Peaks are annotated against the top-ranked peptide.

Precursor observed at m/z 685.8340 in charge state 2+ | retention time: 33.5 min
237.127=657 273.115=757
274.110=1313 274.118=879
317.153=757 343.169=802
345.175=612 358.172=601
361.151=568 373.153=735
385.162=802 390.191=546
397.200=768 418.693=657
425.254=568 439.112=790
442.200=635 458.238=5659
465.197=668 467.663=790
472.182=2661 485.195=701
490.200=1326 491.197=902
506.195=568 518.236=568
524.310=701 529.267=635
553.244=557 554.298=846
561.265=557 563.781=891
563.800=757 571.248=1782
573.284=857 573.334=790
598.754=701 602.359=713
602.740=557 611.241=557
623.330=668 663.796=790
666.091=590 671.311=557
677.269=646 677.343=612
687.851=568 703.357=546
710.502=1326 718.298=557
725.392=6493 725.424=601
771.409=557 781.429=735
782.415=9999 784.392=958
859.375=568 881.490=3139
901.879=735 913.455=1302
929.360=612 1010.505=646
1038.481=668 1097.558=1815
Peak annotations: y4 458.238; y7 725.392; y8 782.415; y9 881.490; y11 1097.558; b2 274.118; b3 361.151; b4 490.200; b9 913.455; b10 1010.505; y5-NH3 554.298; b4-H2O 472.182; b5-H2O 571.248
Likeliest peptide: SWSEVGPGLPN[+0.9840]AR (90%)
Modified residues: deamidation on N11 | Monoisotopic mass: 1369.6626 Da | Precursor mass error: -6.7 ppm | Intensity explained: 51% | Cleavages seen: 7 of 12 | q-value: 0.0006 | Protein: Phosphate-binding protein (CCNA_01583, A0A0H3C9T4) | Measured neutral mass: 1369.653 Da | Residues the ladder does not order: S1-W2, P7-L9, N11-R13

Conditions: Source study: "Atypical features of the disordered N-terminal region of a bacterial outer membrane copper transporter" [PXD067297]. Sample organism: Caulobacter vibrioides NA1000. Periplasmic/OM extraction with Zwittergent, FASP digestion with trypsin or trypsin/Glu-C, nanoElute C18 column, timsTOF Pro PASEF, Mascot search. The sample: strain: NA1000; medium: PYE. Protease for the digest: trypsin. Data acquired on timsTOF Pro.